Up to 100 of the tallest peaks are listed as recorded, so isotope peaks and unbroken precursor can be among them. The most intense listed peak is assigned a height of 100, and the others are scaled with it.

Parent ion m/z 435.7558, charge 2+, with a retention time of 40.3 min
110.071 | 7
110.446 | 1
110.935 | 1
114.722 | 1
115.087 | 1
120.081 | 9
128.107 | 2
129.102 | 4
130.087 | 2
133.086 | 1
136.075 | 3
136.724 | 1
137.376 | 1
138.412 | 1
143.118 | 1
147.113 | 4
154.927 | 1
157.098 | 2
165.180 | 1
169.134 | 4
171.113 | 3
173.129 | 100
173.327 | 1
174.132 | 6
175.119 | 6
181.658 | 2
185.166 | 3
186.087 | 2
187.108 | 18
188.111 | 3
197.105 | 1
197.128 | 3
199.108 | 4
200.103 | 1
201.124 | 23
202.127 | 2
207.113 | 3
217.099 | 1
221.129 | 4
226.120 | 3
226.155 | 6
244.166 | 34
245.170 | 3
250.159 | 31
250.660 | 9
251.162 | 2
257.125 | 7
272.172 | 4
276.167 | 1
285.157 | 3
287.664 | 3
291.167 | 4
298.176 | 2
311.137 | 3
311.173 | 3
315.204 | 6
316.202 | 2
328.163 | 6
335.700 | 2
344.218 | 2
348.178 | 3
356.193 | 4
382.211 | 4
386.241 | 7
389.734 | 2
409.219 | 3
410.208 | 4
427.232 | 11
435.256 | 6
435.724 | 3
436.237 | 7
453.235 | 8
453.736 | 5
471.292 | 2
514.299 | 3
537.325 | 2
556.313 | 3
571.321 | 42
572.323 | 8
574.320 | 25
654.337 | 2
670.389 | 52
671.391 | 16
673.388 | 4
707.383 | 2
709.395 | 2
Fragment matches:
129.10 → y1-H2O
130.09 → y1-NH3
147.11 → y1
157.10 → internal VG
173.13 → a2
174.13 → a2 13C
186.09 → internal GQ
200.10 → internal QA
201.12 → b2
202.13 → b2 13C
226.16 → y2-H2O
244.17 → y2
245.17 → y2 13C
257.13 → internal GQA
285.16 → internal VGQ
298.18 → y3-NH3
315.20 → y3
328.16 → internal GQAA
335.70 → y7 2+
356.19 → internal VGQA
386.24 → y4
514.30 → y5
556.31 → b6
571.32 → y6
572.32 → y6 13C
670.39 → y7
671.39 → y7 13C
Match: SLVGQAAPK
Est. probability: 0.99
Modified residues: none; Elemental formula: C38H67N11O12; Calculated monoisotopic mass: 869.4971 Da; Precursor error: -0.0 ppm; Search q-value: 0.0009; From protein: Probable nucleolar protein 5-2 (NOP5-2, Q9MAB3); Protein positions: 344-352; Protein's organism: Arabidopsis thaliana; Precursor neutral mass: 869.497 Da; Specificity: one end was not made by the enzyme; Residues the ladder does not order: S1-L2

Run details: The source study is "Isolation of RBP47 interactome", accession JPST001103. The sample was prepared from Arabidopsis thaliana. Conditions of this sample: material: leaf; extract: anti-GFP immunoprecipitate, on-bead tryptic digest. Proteolytic enzyme: trypsin. Recorded on LTQ Orbitrap.